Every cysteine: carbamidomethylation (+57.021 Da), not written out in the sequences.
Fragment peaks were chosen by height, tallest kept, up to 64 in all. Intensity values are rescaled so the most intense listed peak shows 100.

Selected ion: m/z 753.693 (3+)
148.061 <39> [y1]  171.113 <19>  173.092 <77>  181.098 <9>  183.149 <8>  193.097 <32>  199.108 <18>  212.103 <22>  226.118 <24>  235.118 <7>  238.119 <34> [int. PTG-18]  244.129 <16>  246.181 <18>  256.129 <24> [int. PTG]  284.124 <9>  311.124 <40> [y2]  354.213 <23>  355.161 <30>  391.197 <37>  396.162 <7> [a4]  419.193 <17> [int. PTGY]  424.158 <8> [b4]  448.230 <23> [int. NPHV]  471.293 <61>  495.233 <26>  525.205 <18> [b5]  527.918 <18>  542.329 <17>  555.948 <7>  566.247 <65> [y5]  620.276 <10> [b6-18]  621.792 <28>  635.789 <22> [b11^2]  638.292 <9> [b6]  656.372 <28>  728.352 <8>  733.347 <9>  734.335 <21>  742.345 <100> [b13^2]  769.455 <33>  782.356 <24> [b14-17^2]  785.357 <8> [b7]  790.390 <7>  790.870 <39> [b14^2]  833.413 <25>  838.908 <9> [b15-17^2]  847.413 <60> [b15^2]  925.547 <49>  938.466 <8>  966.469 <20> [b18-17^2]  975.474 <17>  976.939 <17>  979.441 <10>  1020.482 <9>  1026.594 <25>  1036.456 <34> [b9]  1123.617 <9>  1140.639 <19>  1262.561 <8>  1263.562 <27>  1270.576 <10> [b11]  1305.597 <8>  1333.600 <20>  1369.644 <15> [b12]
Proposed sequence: DGNHTLFHNPHVNPLPTGYE - near certain
Modifications: none; Formula: C101H143N29O31; Monoisotopic mass: 2258.0505 Da; Share of listed intensity explained: 42%; Backbone bonds with an ion: 12 of 19; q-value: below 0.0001; Neutral mass: 2258.057 Da; Stretches of unproven order: D1-H4, H8-N9, P10-H11, P16-G18

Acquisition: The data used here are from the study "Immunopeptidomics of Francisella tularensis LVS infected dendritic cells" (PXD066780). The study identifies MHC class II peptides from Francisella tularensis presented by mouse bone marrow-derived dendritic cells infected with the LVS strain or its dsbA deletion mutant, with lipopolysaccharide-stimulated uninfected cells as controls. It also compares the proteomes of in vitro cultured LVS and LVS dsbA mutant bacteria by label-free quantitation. Digestion: none; peptides measured without protease treatment. Instrument | Q Exactive.